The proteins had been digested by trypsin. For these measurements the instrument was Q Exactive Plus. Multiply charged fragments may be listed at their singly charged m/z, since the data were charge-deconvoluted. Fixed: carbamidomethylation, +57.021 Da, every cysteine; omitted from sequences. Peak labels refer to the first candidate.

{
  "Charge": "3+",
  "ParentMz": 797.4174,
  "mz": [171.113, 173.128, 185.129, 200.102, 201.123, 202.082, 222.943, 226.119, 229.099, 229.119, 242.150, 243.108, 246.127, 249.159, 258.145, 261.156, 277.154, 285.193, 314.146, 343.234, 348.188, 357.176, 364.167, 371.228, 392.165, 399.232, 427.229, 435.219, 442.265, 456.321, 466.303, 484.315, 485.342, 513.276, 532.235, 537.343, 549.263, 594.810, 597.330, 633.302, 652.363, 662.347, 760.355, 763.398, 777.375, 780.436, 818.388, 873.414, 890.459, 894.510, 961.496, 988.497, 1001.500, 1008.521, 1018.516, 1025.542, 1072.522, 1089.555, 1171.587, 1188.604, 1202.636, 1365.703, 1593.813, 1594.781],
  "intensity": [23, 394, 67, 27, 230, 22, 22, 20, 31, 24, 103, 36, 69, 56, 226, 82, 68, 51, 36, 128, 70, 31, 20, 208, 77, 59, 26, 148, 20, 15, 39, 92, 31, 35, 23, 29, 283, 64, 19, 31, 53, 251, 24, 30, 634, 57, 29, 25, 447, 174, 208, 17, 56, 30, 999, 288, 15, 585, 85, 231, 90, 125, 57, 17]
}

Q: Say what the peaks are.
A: {"y2 +NK": 261.156, "y3 +S": 348.188, "y4 +S": 435.219, "y5 +N": 549.263, "y6 +I": 662.347, "y7 +D": 777.375, "y8 +L": 890.459, "y9 +A": 961.496, "y10 +G": 1018.516, "y11 +A": 1089.555, "y12 +L": 1202.636, "y13 +Y": 1365.703, "b2 +TV": 201.123, "b3 +G": 258.145, "b4 +I": 371.228, "b5 +I": 484.315, "b9": 894.510, "b10 +M": 1025.542, "b11 +Y": 1188.604, "y5-NH3": 532.235, "y11-NH3": 1072.522, "b5-H2O": 466.303, "b6-H2O": 537.343, "b7-NH3": 652.363, "b10-NH3": 1008.521, "b11-NH3": 1171.587, "a2": 173.128, "a4": 343.234, "a5": 456.321, "internal GI": 171.113, "internal IA": 185.129, "internal AGA": 200.102, "internal NS": 202.082, "internal QP": 226.119, "internal PM": 229.099, "internal LD": 229.119, "internal LAG": 242.150, "internal NQ": 243.108, "internal YL-CO": 249.159, "internal YL": 277.154, "internal ANQ": 314.146, "internal GALD": 357.176, "internal PMY": 392.165, "internal IANQ": 427.229}

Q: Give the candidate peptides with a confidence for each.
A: TVGIIANQPMYLAGALDINSSNK (99%)

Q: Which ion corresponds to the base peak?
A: What appears at m/z 1018.516 is y10, namely the last 10 residues (GALDINSSNK), charge 1+.

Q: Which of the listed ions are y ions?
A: y2, y3, y4, y5, y6, y7, y8, y9, y10, y11, y12 and y13.

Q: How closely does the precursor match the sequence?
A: Expected m/z 797.4177; deviation -0.3 ppm.

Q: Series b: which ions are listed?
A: b2, b3, b4, b5, b9, b10 and b11.